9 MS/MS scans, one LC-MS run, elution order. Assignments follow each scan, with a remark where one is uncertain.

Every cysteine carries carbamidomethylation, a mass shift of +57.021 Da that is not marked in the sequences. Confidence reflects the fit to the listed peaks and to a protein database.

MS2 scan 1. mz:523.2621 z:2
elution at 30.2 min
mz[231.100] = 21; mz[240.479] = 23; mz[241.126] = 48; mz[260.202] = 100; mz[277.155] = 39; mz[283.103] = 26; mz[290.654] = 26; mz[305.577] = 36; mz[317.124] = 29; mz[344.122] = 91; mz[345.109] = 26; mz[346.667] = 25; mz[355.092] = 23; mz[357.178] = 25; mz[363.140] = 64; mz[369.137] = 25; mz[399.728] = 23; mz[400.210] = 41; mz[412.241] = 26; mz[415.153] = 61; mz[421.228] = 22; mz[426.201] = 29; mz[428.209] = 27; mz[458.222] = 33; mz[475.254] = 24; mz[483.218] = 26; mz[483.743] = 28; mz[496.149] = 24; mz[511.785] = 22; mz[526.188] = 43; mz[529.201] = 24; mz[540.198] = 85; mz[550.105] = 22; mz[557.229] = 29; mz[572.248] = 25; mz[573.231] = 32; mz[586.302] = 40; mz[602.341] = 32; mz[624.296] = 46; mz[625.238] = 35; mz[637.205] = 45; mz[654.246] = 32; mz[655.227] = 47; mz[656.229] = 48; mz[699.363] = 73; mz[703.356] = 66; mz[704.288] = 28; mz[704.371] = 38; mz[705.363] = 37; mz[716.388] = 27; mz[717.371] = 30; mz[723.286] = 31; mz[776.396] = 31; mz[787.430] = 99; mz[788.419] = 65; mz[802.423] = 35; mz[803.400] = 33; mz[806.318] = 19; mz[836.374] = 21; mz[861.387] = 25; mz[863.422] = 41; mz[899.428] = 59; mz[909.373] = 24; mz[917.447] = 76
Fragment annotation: y4 475.25, y6 703.36, y7 802.42, y8 917.45, y4-NH3 458.22, y8-H2O 899.43
Hits: {"GADVDLQAEK": 0.90}
Elemental formula: C43H72N12O18
Precursor mass error: +0.9 ppm
Source protein: Probable Sec-independent protein translocase protein TatE (tatE, P0A845)
Residues the ladder does not order: G1-A2, D5-L6, Q7-K10

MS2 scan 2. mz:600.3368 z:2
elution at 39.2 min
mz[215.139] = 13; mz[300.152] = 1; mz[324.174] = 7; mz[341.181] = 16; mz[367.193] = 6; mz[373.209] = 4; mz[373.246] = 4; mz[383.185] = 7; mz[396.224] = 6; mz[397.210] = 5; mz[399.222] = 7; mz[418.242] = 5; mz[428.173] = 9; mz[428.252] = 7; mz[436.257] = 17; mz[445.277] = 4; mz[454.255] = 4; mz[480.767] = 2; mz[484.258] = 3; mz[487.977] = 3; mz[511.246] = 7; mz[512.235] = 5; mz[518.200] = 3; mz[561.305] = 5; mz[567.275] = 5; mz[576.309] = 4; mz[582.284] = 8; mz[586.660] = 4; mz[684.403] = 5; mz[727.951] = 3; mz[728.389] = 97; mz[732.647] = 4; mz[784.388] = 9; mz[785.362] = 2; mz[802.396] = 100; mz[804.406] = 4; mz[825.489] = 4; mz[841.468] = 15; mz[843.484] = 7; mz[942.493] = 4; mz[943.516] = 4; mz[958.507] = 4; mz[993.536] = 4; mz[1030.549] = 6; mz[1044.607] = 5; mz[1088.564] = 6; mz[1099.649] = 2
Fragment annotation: y4 445.28, y7 728.39, y8 841.47, y4-NH3 428.25, b4-H2O 341.18, internal LPAD 397.21, internal STLP 399.22
Hits: {"AVSTLPADVQAK": 0.55, "none of these": 0.45}

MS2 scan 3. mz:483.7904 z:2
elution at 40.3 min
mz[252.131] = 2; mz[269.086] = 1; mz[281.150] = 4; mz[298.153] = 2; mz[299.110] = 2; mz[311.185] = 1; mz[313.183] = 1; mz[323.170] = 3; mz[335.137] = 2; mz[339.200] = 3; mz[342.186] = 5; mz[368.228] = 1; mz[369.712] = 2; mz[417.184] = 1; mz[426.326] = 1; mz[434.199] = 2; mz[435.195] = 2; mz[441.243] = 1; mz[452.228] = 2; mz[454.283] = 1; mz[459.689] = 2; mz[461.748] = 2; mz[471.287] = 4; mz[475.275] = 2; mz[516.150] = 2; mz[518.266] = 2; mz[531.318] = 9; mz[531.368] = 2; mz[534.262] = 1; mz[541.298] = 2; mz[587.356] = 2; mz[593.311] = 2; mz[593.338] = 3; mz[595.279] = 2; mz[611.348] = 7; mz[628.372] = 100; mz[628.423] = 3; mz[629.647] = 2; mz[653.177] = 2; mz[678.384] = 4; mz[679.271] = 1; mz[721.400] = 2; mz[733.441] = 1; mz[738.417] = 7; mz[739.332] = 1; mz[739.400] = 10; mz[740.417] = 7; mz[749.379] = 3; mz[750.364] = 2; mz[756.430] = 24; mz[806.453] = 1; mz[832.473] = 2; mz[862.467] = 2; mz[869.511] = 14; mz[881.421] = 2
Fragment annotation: y5 611.35, b7 721.40, y5-H2O 593.34, b4-NH3 339.20, p-NH3^2+ 475.28
Hits: {"LGKGDHLVK": 0.40, "none of these": 0.60}

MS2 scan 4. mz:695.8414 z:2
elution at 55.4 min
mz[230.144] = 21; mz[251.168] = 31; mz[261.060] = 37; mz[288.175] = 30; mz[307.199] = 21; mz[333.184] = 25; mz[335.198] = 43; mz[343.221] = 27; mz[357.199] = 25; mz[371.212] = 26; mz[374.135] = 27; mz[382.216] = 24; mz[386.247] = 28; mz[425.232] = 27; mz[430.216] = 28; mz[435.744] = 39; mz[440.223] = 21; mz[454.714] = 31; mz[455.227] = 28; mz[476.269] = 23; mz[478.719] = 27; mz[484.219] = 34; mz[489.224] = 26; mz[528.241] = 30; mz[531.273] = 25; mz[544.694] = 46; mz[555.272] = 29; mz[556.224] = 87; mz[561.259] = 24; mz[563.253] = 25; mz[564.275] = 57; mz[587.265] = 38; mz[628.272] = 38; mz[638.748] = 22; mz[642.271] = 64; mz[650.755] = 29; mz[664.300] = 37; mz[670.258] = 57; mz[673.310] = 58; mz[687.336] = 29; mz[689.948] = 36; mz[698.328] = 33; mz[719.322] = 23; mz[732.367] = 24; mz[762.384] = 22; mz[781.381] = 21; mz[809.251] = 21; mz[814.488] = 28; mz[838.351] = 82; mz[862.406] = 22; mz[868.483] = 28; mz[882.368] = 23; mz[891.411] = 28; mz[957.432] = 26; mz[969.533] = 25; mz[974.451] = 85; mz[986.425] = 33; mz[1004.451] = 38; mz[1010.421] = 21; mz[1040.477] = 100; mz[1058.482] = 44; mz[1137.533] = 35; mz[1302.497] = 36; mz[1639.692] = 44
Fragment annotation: no assignments
Hits: unknown

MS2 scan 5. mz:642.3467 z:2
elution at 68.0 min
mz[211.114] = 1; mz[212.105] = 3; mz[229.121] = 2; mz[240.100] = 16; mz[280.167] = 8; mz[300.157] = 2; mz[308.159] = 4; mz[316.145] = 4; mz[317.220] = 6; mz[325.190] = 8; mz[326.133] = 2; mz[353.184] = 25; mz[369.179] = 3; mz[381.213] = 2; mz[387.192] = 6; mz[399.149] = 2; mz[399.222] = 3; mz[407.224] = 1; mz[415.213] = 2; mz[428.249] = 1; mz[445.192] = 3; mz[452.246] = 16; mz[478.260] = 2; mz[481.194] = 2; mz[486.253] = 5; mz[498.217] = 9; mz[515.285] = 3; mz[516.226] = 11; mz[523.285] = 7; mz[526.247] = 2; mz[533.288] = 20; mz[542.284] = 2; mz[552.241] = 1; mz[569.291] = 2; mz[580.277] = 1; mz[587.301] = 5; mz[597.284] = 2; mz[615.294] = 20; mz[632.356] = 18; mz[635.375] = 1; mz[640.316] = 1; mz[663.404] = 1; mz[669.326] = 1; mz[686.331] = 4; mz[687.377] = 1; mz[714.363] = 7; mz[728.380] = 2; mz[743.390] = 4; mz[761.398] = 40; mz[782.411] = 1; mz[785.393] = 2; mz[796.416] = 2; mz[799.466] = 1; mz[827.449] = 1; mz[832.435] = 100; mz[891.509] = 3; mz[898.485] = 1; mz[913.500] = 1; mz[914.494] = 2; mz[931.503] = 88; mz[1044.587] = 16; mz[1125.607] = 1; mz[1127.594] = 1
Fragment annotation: no assignments
Hits: unassigned

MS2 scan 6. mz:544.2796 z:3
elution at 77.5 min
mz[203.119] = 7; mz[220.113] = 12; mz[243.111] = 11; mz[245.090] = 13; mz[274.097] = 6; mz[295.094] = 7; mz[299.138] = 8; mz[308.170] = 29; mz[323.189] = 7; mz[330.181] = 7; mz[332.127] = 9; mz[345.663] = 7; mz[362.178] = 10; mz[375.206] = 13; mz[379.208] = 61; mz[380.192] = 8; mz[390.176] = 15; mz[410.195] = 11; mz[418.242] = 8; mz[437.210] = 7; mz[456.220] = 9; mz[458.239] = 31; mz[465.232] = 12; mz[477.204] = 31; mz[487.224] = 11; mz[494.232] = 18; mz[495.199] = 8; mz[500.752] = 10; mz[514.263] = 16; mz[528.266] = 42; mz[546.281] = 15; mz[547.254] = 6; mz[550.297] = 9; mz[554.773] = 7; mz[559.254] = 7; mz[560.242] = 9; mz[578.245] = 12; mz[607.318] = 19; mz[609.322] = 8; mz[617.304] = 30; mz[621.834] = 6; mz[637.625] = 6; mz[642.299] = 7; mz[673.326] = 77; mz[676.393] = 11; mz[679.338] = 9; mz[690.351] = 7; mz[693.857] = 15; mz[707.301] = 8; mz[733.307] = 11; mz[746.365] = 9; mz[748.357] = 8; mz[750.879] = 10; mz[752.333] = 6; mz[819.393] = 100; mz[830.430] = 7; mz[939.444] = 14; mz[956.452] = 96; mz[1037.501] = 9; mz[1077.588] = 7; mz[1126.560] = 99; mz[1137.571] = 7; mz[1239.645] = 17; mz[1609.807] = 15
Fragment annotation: no assignments
Hits: not identified

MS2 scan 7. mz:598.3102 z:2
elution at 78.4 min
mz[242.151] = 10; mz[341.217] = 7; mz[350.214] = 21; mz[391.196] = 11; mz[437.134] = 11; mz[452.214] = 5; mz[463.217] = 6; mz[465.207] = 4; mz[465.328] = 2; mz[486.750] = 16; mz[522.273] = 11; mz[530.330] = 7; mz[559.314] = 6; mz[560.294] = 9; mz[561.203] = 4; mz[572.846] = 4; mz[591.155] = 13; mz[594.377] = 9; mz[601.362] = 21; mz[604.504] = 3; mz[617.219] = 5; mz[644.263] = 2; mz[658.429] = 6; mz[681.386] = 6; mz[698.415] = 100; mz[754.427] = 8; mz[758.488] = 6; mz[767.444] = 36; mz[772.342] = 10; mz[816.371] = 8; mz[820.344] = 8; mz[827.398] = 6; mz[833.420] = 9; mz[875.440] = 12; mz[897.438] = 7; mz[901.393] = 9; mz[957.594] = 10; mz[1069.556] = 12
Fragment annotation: no assignments
Hits: none found

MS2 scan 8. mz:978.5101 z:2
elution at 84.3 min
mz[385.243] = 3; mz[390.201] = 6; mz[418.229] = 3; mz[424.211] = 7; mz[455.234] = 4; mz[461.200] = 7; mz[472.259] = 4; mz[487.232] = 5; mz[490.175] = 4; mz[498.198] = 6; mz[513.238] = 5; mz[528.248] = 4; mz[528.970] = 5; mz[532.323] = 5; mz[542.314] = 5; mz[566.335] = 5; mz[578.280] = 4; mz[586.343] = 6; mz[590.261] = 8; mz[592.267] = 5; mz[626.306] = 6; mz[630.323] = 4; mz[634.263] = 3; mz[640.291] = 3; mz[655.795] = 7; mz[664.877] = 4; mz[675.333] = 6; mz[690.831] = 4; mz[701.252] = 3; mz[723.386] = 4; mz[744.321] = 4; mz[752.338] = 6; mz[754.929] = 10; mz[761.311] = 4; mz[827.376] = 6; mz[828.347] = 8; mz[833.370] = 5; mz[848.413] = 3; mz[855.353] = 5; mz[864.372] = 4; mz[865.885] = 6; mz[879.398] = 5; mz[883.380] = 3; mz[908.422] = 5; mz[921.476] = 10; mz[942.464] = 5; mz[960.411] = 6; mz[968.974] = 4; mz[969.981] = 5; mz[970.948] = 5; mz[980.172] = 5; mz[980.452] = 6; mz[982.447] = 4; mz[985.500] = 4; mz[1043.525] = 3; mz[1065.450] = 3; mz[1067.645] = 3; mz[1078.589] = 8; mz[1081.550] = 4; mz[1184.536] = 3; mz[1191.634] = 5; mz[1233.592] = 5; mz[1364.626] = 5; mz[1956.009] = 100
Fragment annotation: no assignments
Hits: no peptide assigned

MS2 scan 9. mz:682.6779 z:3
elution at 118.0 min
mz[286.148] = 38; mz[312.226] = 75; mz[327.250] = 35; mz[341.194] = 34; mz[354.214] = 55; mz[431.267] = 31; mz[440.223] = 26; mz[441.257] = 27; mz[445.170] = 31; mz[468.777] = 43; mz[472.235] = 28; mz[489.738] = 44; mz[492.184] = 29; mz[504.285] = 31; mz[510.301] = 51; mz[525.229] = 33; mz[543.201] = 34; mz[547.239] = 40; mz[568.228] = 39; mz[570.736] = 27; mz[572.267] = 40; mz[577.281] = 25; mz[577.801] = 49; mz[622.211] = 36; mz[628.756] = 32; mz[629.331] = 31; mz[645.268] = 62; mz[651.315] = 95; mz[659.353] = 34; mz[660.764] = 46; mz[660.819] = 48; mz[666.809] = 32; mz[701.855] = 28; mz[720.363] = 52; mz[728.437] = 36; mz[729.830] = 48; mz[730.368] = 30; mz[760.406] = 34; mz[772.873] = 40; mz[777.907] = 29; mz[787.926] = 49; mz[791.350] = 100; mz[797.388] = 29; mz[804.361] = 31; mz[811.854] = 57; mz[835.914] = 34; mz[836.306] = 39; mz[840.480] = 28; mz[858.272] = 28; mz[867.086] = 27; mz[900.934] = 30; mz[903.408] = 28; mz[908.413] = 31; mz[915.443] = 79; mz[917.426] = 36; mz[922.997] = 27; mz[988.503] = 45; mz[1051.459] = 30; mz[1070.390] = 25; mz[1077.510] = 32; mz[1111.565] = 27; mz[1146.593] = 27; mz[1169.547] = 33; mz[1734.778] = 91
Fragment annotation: y6 720.36, y9 1077.51, y12^2+ 729.83, y14 1734.78, y15^2+ 917.43, b3 312.23, b15^2+ 900.93, y15-H2O^2+ 908.41
Hits: {"VLVLYYSMYGHIETMAR": 0.90}
Elemental formula: C94H144N22O25S2
Precursor mass error: +0.2 ppm
Source protein: NAD(P)H dehydrogenase (quinone) (Z1423/Z1504, Q8X4B4)
Residues the ladder does not order: V1-L2, L4-Y5, Y6-M8, Y9-H11, I12-M15, A16-R17

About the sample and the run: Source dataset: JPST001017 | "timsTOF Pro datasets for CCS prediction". The analysed material came from Escherichia coli. Tryptic digest of E. coli proteins, SCX StageTip fractionation, LC-MS/MS on timsTOF Pro with trapped ion mobility. The sample: run type: fraction series; extract: tryptic digest, SCX StageTip fractionation; fraction: SCX fraction 2. Protease used: trypsin. Source instrument: timsTOF Pro.